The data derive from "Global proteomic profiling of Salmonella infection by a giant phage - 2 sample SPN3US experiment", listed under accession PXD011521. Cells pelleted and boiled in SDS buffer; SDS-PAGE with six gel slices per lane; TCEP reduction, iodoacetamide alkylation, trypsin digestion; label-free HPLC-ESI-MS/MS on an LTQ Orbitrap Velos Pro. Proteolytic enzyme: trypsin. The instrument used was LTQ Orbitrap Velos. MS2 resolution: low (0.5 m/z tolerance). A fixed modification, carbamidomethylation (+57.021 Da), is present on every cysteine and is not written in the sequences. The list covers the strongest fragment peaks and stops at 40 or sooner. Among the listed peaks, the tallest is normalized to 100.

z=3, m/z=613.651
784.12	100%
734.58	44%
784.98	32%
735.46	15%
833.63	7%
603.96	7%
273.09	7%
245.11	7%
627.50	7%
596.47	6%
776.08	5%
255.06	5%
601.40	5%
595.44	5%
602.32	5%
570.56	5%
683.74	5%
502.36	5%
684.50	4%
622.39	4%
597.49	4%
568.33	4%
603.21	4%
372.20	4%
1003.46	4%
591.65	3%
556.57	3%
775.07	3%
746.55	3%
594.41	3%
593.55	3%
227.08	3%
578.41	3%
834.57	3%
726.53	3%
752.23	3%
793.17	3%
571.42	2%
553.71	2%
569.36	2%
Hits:
#1 [Acetyl]-MVVTLIHPIAM[Oxidation]DDGLR (confidence 85%)
Mods: acetylation on the N-terminus and oxidation on M11
Cleavages seen: 4 of 15
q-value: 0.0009
Neutral mass: 1837.931 Da
Interpreted peaks: 245.11 = a2; 255.06 = b2-18; 273.09 = b2; 372.20 = b3; 502.36 = y9^2+; 568.33 = b5-18; 627.50 = y11^2+; 734.58 = y13^2+; 784.12 = y14^2+; 1003.46 = y9